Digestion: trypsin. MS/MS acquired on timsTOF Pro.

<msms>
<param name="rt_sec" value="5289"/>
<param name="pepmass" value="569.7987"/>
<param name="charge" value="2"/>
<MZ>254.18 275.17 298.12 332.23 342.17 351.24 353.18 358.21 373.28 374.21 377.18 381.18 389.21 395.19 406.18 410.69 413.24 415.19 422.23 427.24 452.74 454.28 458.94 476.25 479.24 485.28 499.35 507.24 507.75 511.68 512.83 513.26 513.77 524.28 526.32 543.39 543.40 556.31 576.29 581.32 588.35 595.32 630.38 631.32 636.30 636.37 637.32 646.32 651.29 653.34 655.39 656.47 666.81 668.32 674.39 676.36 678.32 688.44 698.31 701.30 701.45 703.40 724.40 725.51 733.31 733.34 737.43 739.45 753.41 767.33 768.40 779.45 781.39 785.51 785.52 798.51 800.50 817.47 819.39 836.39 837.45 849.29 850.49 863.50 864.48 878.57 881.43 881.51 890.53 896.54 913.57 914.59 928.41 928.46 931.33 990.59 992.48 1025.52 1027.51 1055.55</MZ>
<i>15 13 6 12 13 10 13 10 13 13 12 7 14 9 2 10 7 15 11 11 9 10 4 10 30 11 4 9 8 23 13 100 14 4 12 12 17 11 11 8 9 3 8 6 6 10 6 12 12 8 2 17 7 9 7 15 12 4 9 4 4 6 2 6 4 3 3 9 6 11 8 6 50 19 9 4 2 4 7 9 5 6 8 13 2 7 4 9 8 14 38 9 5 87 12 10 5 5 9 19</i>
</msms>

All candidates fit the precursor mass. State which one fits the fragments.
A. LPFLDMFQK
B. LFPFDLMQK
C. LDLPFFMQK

The answer is LPFLDMFQK, option A.

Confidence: 99%
Interpreted peaks:
  275.17 y(2)
  358.21 b(3)
  422.23 y(3)
  513.26 y(8)++
  651.29 y(5)-NH3
  668.32 y(5)
  781.39 y(6)
  928.46 y(7)
  992.48 b(8)
  1025.52 y(8)